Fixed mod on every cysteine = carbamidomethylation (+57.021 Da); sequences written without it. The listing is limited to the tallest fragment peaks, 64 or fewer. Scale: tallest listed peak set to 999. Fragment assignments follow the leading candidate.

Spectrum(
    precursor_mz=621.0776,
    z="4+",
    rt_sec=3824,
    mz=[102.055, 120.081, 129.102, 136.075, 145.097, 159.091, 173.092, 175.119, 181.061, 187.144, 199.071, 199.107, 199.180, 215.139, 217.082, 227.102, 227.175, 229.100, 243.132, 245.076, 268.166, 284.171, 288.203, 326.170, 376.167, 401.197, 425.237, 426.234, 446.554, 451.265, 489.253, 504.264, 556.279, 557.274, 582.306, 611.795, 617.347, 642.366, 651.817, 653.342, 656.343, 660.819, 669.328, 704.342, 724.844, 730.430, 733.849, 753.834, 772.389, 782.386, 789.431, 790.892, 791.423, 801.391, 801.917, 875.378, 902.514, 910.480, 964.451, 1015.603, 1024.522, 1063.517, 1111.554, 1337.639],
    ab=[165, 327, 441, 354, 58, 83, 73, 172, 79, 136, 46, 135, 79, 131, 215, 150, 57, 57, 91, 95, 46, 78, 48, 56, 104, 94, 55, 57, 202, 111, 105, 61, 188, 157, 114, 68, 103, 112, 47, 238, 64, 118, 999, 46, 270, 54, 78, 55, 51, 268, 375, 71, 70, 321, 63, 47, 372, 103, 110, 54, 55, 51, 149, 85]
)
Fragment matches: 175.119 = y1 +R; 288.203 = y2 +I; 451.265 = y3 +Y; 582.306 = y4 +M; 653.342 = y5 +A; 782.386 = y6 +E; 910.480 = y7 +K; 1024.522 = y8 +N; 1111.554 = y9 +S; 556.279 = y9++; 1337.639 = y11 +PE; 669.328 = y11++; 446.554 = y11+++; 733.849 = y12++ +E; 173.092 = b2 +AT; 642.366 = b6; 789.431 = b7 +F; 902.514 = b8 +L; 1015.603 = b9 +L; 611.795 = y10-H2O++; 660.819 = y11-NH3++; 724.844 = y12-H2O++; 268.166 = b3-H2O; 145.097 = a2; 187.144 = internal-TL-CO; 199.071 = internal-ES-H2O; 199.107 = internal-EP-CO; 199.180 = internal-LL-CO; 215.139 = internal-TL; 217.082 = internal-ES; 227.102 = internal-EP; 227.175 = internal-LL; 229.100 = internal-PM; 243.132 = internal-LE; 376.167 = internal-PMF; 489.253 = internal-PMFL; 504.264 = internal-KPMF; 102.055 = E immonium; 120.081 = F immonium; 136.075 = Y immonium
Putative peptide: ATLKPMFLLEPESNKEAMYIR
Certainty: firm, 99%
PTMs: none; Formula: C112H181N27O32S2; Mass error: +0.2 ppm; Observed mass: 2480.281 Da; Order not fixed by the main ion series: A1-T2, L3-M6, P11-E12

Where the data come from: Source organism: Homo sapiens. Proteolysis was carried out with trypsin. Peptides were fragmented with HCD.